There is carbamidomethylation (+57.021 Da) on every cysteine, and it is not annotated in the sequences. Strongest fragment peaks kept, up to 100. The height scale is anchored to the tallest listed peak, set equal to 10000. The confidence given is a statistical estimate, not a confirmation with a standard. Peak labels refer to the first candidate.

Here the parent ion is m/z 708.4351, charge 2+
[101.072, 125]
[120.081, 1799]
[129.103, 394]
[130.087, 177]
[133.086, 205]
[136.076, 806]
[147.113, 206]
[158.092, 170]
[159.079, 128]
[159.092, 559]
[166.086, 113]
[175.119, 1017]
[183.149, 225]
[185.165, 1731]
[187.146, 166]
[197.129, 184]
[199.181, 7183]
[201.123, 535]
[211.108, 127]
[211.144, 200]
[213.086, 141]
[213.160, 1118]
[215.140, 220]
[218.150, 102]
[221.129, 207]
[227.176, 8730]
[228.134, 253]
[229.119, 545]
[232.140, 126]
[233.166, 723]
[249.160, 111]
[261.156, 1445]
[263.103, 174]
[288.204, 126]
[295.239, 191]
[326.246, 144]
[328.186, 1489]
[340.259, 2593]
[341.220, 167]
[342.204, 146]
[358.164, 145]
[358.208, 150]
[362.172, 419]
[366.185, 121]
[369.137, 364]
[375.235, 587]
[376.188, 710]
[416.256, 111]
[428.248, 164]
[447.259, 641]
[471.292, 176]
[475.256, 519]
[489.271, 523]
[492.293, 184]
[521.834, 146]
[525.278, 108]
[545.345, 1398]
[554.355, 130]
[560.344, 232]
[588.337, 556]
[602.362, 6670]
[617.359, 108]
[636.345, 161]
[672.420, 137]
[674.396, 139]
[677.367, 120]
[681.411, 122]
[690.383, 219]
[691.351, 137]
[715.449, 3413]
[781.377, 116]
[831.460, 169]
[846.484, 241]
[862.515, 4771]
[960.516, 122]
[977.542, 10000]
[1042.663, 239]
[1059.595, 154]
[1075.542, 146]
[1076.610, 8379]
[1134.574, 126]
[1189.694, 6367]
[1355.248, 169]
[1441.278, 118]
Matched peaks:
* 175.119 = y1 +R
* 375.235 = y3 +LS
* 545.345 = y5 +GI
* 602.362 = y6 +G
* 715.449 = y7 +I
* 862.515 = y8 +F
* 977.542 = y9 +D
* 489.271 = y9^2
* 1076.610 = y10 +V
* 1189.694 = y11 +I
* 227.176 = b2 +LI
* 340.259 = b3 +I
* 554.355 = b5 +VD
* 158.092 = y1-NH3
* 358.208 = y3-NH3
* 471.292 = y4-NH3
* 960.516 = y9-NH3
* 199.181 = a2
* 185.165 = int(IV-CO)
* 201.123 = int(LS)
* 213.160 = int(IV)
* 228.134 = int(IGG)
* 263.103 = int(DF)
* 326.246 = int(IIV)
* 328.186 = int(IVD)
* 341.220 = int(IGGI)
* 362.172 = int(VDF)
* 376.188 = int(DFI)
* 475.256 = int(IVDF)
* 120.081 = imm F
Putative peptide: LIIVDFIGGILSR (98%)
Modified residues: none
Calculated mass: 1414.8548 Da
Intensity explained: 85%
Cleavages seen: 9 of 12
Protein match: AMP-activated protein kinase glycogen-binding domain-containing protein (SMACR_07073, A0A8S8ZLW7)

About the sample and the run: Sample from Sordaria macrospora. Conditions of this sample: material: mycelium; medium: biomalt maize medium (BMM), liquid; time: 3 days growth; extract: anti-TagRFP-T pulldown, in-gel tryptic digest. The proteins underwent trypsin digestion. The instrument used was Q Exactive HF. Peaks come from MaxQuant's processed lists, in which most multiply charged fragments are given as 1+.